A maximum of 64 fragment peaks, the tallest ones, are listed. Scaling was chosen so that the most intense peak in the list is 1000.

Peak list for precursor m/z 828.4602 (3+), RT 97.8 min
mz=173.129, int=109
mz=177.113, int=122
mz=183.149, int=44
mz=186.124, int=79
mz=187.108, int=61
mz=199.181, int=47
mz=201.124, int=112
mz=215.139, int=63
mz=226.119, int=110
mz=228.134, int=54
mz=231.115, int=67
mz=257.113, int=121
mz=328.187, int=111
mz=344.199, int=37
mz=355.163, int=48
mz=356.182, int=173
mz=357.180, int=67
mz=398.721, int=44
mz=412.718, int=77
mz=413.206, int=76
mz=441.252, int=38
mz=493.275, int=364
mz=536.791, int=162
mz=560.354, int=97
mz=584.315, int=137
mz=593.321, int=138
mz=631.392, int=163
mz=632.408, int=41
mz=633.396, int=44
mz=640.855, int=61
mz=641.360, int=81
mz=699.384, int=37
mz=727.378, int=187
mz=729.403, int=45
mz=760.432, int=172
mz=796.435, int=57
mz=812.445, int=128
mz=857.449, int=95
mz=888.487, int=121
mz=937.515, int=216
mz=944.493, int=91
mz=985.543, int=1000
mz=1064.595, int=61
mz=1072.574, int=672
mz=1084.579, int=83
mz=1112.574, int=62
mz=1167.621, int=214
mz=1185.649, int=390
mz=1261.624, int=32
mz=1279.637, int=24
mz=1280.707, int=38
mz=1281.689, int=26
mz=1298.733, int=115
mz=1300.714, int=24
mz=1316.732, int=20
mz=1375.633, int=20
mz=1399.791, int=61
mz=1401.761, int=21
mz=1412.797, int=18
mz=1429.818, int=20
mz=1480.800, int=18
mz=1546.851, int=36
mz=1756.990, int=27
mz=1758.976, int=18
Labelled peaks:
m/z 173.129: int LS-CO
m/z 186.124: int GK
m/z 201.124: int LS
m/z 215.139: int TL
m/z 226.119: int PQ
m/z 257.113: b2
m/z 328.187: a3
m/z 355.163: int PQE
m/z 356.182: b3
m/z 412.718: b7(2+)
m/z 413.206: b4
m/z 493.275: y9(2+)
m/z 536.791: y10(2+)
m/z 560.354: y5
m/z 584.315: b10-H2O(2+)
m/z 593.321: b10(2+)
m/z 631.392: y6
m/z 640.855: b11-H2O(2+)
m/z 641.360: b11-H2O(2+) isotope
m/z 699.384: a6
m/z 727.378: b6
m/z 760.432: y7
m/z 888.487: y8
m/z 937.515: b8
m/z 985.543: y9
m/z 1064.595: y19(2+)
m/z 1072.574: y10
m/z 1084.579: b9
m/z 1167.621: b10-H2O
m/z 1280.707: b11-H2O
m/z 1281.689: b11-NH3
m/z 1298.733: b11
m/z 1399.791: y13
m/z 1480.800: b13-H2O
m/z 1546.851: y14
m/z 1756.990: y16
Best match: [Acetyl]-VDVGKWPIFTLLSPQEAGSIRK [99%]
Modified residues: acetylation on the N-terminus | Molecular formula: C115H183N29O32 | Calculated monoisotopic mass: 2482.3584 Da | Bond coverage: 15 of 21 | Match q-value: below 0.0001 | From protein: RCC1 and BTB domain-containing protein 1 (Rcbtb1, Q6NXM2) | Organism: Mus musculus | Observed mass: 2482.359 Da | Stretches of unproven order: V1-D2, K5-W6, G18-K22

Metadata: The sample originates from Mus musculus. Experimental condition: material: nuclear extract; extract: GFP-trap immunoprecipitate. Protease used: trypsin. Which instrument and fragmentation? Q Exactive HF-X and HCD.